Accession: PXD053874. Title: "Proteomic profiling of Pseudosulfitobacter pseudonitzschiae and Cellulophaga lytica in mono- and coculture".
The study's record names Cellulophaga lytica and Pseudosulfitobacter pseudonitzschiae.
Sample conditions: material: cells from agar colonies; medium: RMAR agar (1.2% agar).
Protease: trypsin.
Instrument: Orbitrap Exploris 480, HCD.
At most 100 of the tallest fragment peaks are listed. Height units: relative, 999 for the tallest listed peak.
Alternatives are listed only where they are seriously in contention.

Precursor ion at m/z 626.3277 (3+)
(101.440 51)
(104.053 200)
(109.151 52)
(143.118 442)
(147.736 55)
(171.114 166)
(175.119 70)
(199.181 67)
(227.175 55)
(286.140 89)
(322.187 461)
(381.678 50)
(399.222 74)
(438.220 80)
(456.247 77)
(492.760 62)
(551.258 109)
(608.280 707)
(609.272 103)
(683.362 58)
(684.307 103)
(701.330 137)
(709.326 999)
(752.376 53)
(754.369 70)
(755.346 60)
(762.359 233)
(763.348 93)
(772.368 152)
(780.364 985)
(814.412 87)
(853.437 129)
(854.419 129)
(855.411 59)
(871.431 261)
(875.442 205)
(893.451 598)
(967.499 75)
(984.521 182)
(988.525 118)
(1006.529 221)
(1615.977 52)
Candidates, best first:
1. GIMNGIDAVILATGNDFR (prob. 99%)
Formula: C81H133N23O26S
Backbone bonds with an ion: 11 of 17
From protein: 3-hydroxy-3-methylglutaryl coenzyme A reductase (Celly_0794, F0RCE9)
Protein positions: 281-298
Stretches of unproven order: G1-I2, M3-D7, N15-D16
Identified fragments: 104.053 immonium M, 143.118 a2, 171.114 b2, 175.119 y1, 199.181 int IL-28, 227.175 int IL, 286.140 int GID, 322.187 y2, 381.678 y7-18^2, 399.222 int IDAV, 438.220 y8-18^2, 551.258 y4, 608.280 y5, 684.307 b7-17, 701.330 b7, 709.326 y6, 755.346 b8-17, 762.359 y7-18, 772.368 b8, 780.364 y7, 871.431 b9, 875.442 y8-18, 893.451 y8, 967.499 b10-17, 984.521 b10, 988.525 y9-18, 1006.529 y9